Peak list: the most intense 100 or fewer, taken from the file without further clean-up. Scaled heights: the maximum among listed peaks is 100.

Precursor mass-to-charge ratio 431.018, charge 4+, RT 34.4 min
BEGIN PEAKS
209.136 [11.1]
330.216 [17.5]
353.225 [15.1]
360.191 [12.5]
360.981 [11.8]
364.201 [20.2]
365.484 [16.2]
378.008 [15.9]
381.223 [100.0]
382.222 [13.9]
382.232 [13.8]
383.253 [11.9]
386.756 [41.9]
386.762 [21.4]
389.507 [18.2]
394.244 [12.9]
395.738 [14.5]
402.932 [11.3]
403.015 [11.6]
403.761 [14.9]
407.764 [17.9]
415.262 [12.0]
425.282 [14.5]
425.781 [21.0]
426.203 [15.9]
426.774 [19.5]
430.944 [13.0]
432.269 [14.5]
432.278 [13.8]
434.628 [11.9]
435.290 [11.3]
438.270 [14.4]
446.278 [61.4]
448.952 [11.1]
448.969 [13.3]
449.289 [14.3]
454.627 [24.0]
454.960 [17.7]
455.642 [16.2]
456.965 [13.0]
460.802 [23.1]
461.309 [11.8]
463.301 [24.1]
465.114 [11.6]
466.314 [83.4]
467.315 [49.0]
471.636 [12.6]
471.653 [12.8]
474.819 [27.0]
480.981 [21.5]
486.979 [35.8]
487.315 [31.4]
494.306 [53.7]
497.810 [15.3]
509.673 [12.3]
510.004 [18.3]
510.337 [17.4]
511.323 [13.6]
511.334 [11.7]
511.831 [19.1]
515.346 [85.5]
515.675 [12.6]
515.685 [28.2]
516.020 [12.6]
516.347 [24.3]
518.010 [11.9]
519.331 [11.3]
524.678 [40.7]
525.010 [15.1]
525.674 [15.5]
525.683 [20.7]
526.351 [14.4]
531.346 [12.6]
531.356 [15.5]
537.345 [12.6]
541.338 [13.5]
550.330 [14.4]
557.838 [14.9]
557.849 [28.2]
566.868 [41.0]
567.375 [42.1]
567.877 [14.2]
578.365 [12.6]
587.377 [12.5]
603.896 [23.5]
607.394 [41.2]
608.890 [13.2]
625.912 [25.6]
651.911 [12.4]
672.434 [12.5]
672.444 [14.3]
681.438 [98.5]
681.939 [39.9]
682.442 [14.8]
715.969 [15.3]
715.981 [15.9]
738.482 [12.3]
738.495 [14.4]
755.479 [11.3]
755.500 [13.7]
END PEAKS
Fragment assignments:
| m/z | ion |
|---|---|
| 360.191 | y3+ +PLM |
| 557.838 | y9++ |
| 537.345 | y13+++ |
| 381.223 | b3+ +(pyro)-QLR |
| 494.306 | b4+ +L |
| 607.394 | b5+ +L |
| 446.278 | b7++ +QR |
| 566.868 | b9++ +LK |
| 681.438 | b11++ +TK |
| 454.627 | b11+++ |
| 486.979 | b12+++ +P |
| 524.678 | b13+++ +L |
| 364.201 | b3-NH3+ |
| 672.434 | b11-H2O++ |
| 353.225 | a3+ |
| 466.314 | a4+ |
| 511.334 | internal RLLQ |
| 454.960 | b11+++ M+1 |
| 467.315 | a4+ M+1 |
| 487.315 | b12+++ M+1 |
| 525.010 | b13+++ M+1 |
| 567.375 | b9++ M+1 |
| 567.877 | b9++ M+2 |
| 681.939 | b11++ M+1 |
| 682.442 | b11++ M+2 |
Top hit: (pyro)-QLRLLQRLKTKPLM
Certainty: strong, 90%
PTMs: cyclisation to pyroglutamate on the N-terminus
Elemental formula: C78H141N23O18S
Monoisotopic mass: 1720.0546 Da
Matched intensity: 42%

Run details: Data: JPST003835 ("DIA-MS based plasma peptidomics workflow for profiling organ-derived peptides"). This sample is of Mus musculus origin. Sample details: material: cerebellum; extract: endogenous peptide extract. No protease was used to prepare these peptides. Mass spectrometer used: timsTOF HT.